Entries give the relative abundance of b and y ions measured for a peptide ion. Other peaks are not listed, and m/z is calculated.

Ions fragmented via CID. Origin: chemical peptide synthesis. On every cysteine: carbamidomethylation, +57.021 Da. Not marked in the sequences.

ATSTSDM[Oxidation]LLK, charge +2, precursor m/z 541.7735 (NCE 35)
1011.503(9) y9 / 936.434(274) b9 / 910.455(1000) y8 / 823.423(300) y7 / 823.350(300) b8 / 722.375(344) y6 / 710.266(12) b7 / 635.343(191) y5 / 563.231(14) b6 / 520.316(62) y4 /
506.255(129) y9^2 / 455.731(504) y8^2 / 448.204(53) b5 / 412.215(42) y7^2 / 373.281(37) y3 / 361.172(28) b4 / 260.197(77) y2 / 260.124(77) b3 / 173.092(168) b2

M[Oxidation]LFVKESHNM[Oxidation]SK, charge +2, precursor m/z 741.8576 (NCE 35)
1336.602(35) b11 / 1335.673(31) y11 / 1249.570(60) b10 / 1222.589(335) y10 / 1102.535(113) b9 / 1075.520(594) y9 / 988.492(269) b8 / 976.452(1000) y8 / 851.433(135) b7 / 848.357(934) y7 /
764.401(313) b6 / 719.314(839) y6 / 668.805(414) b11^2 / 635.359(73) b5 / 632.282(290) y5 / 625.289(240) b10^2 / 611.798(762) y10^2 / 551.771(84) b9^2 / 538.264(111) y9^2 / 507.264(379) b4 /
495.223(337) y4 / 494.750(12) b8^2 / 488.729(85) y8^2 / 426.220(30) b7^2 / 424.682(7) y7^2 / 408.195(862) b3 / 381.180(138) y3 / 360.161(27) y6^2 / 261.127(378) b2 / 234.145(67) y2

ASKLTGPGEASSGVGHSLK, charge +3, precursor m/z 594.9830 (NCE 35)
1383.686(2) y15 / 1299.654(7) b15 / 1242.632(5) b14 / 1225.617(2) y13 / 1143.564(35) b13 / 1128.564(15) y12 / 1086.543(18) b12 / 1071.543(21) y11 / 999.511(36) b11 / 942.500(121) y10 /
912.479(97) b10 / 871.463(306) y9 / 856.452(174) y18^2 / 841.441(162) b9 / 818.918(377) b18^2 / 812.936(239) y17^2 / 784.431(370) y8 / 762.376(195) b17^2 / 748.889(979) y16^2 / 718.860(282) b16^2 /
712.399(184) b8 / 697.399(459) y7 / 692.347(1000) y15^2 / 655.377(162) b7 / 650.331(88) b15^2 / 641.823(425) y14^2 / 640.378(186) y6 / 613.312(267) y13^2 / 572.286(768) b13^2 / 564.786(726) y12^2 /
558.325(572) b6 / 541.309(844) y5 / 536.275(324) y11^2 / 501.303(217) b5 / 500.259(184) b11^2 / 484.288(120) y4 / 471.754(266) y10^2 / 436.235(139) y9^2 / 421.224(160) b9^2 / 400.255(209) b4 /
392.719(132) y8^2 / 349.203(81) y7^2 / 347.229(121) y3 / 328.192(35) b7^2 / 320.692(69) y6^2 / 287.171(62) b3 / 271.158(13) y5^2 / 260.197(22) y2 / 251.155(87) b5^2

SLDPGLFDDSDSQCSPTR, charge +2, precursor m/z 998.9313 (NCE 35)
1822.744(2) b17 / 1721.696(1) b16 / 1681.712(8) y15 / 1624.643(18) b15 / 1584.659(5) y14 / 1537.611(19) b14 / 1527.638(7) y13 / 1414.554(95) y12 / 1377.580(16) b13 / 1267.486(83) y11 /
1249.522(17) b12 / 1162.490(23) b11 / 1152.459(48) y10 / 1047.463(10) b10 / 1037.432(36) y9 / 960.431(28) b9 / 955.415(29) y17^2 / 950.400(24) y8 / 898.873(245) y16^2 / 845.404(20) b8 /
841.360(1000) y15^2 / 835.373(58) y7 / 792.833(6) y14^2 / 764.323(13) y13^2 / 748.341(21) y6 / 730.377(60) b7 / 634.246(4) y11^2 / 620.282(35) y5 / 583.309(70) b6 / 576.733(2) y10^2 /
519.219(5) y9^2 / 470.225(14) b5 / 460.251(35) y4 / 413.203(6) b4 / 373.219(26) y3 / 316.150(2) b3